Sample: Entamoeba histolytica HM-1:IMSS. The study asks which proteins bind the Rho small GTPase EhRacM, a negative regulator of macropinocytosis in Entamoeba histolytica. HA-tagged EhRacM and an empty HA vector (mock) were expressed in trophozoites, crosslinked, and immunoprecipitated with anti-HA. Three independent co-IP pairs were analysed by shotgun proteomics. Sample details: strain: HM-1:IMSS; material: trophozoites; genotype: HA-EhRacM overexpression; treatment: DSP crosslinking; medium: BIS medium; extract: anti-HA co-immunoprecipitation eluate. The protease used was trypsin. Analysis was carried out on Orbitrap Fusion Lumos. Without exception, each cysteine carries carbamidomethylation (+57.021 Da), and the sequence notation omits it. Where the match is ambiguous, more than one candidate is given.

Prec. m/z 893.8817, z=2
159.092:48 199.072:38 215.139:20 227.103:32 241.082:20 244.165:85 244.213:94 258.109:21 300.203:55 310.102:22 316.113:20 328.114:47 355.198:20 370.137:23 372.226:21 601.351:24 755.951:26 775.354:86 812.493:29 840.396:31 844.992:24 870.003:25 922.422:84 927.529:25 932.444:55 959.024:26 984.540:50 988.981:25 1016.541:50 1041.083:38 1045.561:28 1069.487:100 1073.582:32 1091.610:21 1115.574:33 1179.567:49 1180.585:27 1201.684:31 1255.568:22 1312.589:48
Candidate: ESEEGWFFGCWQPK
Posterior probability: 99%
Molecular formula: C83H107N19O24S
Monoisotopic mass: 1785.7457 Da
Precursor mass error: +1.8 ppm
Matched intensity: 40%
Backbone bonds with an ion: 7 of 13
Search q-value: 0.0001
From protein: Orn/Arg/Lys decarboxylase, putative (EHI_098380, C4LXC0)
Protein positions: 585-598
Species: Entamoeba histolytica
Order taken from the database: E1-E4, G9-W11, P13-K14
Explained peaks: 1069.487 [y(8)+], 775.354 [y(6)+], 244.165 [y(2)+], 922.422 [y(7)+], 159.092 [imm W], 1312.589 [y(10)+], 328.114 [b(3)-H2O+], 199.072 [b(2)-H2O+], 1255.568 [y(9)+], 372.226 [y(3)+], 316.113 [EEG internal], 355.198 [y(3)-NH3+]